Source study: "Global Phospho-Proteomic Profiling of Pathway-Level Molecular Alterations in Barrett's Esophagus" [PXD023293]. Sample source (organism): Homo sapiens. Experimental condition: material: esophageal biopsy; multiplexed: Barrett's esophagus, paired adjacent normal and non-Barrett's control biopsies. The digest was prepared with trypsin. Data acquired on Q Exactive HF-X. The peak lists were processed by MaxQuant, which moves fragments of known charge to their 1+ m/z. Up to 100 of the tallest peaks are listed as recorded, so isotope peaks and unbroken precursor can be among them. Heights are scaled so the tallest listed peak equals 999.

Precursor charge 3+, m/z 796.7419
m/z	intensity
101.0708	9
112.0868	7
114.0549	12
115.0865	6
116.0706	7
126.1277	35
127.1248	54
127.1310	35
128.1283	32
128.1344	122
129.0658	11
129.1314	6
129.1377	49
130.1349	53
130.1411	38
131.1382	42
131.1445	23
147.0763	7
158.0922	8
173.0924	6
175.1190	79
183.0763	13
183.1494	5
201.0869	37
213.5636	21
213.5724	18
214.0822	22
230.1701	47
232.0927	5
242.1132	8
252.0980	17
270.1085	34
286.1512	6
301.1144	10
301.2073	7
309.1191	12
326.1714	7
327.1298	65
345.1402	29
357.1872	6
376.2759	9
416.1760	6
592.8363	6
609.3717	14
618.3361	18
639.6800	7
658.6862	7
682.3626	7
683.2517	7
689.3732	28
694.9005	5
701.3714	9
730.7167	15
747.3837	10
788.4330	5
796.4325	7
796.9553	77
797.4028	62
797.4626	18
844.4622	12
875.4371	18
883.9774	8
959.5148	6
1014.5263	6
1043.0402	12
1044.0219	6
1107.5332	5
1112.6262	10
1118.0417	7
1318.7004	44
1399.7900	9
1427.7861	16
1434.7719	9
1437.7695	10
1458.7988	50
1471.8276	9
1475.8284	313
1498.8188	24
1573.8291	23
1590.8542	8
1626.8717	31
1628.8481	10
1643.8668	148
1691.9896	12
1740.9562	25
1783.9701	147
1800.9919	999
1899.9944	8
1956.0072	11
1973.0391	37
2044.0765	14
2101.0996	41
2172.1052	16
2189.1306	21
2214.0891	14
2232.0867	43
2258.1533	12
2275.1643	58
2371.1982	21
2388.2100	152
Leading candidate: [Acetyl]-ASSGAGDPLDSK[TMT6plex]RGEAPFAQR
Confidence: confident
Other candidates: -
Modified residues: acetylation on the N-terminus and a TMT 6/10/11-plex tag on K12; Calculated mass: 2387.2032 Da; Mass error: +0.3 ppm; Share of listed intensity explained: 76%; Bond coverage: 13 of 20; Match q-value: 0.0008; Species: Homo sapiens; Order not shown by the fragments: G6-D7, P8-L9, K12-R13, G14-E15, P17-Q20
Matched peaks: 175.1190 (y1); 618.3361 (y5); 689.3732 (y6); 875.4371 (y8); 694.9005 (y10++); 1475.8284 (y11); 1590.8542 (y12); 1800.9919 (y14); 1973.0391 (y16); 2044.0765 (y17); 2101.0996 (y18); 2275.1643 (y20); 114.0549 (b1); 201.0869 (b2); 345.1402 (b4); 416.1760 (b5); 2214.0891 (b20); 158.0922 (y1-NH3); 286.1512 (y2-NH3); 357.1872 (y3-NH3); 1458.7988 (y11-NH3); 1573.8291 (y12-NH3); 1783.9701 (y14-NH3); 1956.0072 (y16-NH3); 2258.1533 (y20-NH3); 183.0763 (b2-H2O); 270.1085 (b3-H2O); 327.1298 (b4-H2O); 173.0924 (a2); 2388.2100 (p); 129.0658 (GA internal); 214.0822 (SSG-H2O internal); 232.0927 (SSG internal); 301.1144 (GAGD internal); 326.1714 (DPL internal); 101.0708 (immonium Q); 112.0868 (immonium R-NH3); 230.1701 (whole tag); 126.1277 (tag reporter); 127.1248 (tag reporter); 127.1310 (tag reporter); 128.1283 (tag reporter); 128.1344 (tag reporter); 129.1314 (tag reporter); 129.1377 (tag reporter); 130.1349 (tag reporter); 130.1411 (tag reporter); 131.1382 (tag reporter); 131.1445 (tag reporter)